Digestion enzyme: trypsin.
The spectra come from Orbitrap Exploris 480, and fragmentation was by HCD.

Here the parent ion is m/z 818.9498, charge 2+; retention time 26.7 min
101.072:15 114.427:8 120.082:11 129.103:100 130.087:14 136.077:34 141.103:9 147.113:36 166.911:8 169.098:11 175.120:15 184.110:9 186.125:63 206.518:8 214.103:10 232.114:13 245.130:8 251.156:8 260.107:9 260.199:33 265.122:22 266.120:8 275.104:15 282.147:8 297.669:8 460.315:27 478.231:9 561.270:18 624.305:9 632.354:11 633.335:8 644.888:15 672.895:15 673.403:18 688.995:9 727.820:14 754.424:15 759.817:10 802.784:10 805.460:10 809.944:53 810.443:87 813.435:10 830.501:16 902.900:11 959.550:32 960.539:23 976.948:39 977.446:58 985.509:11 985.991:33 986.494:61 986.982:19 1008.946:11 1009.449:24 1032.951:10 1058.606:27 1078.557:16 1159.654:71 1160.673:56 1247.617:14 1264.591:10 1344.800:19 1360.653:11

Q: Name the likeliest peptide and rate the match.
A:
1) EYGKTVEEQLSILK 99%

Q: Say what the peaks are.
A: 147.11 (y1), 260.20 (y2), 460.32 (y4), 830.50 (y7), 959.55 (y8), 1058.61 (y9), 1159.65 (y10), 1344.80 (y12), 672.90 (y12++), 754.42 (y13++), 478.23 (b4), 1264.59 (b11), 129.10 (y1-H2O), 130.09 (y1-NH3), 275.10 (b2-H2O), 561.27 (b5-H2O), 624.31 (b11-NH3++), 1360.65 (b12-NH3), 265.12 (a2), 809.94 (parent-H2O++), 810.44 (parent-NH3++), 186.13 (int GK), 101.07 (imm(Q)), 136.08 (imm(Y))

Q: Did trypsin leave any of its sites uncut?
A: Yes, 1: after K4.

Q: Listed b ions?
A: b4 and b11.

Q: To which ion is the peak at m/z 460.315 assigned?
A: Identity of m/z 460.315: y4 - the last 4 residues (SILK), charge 1+.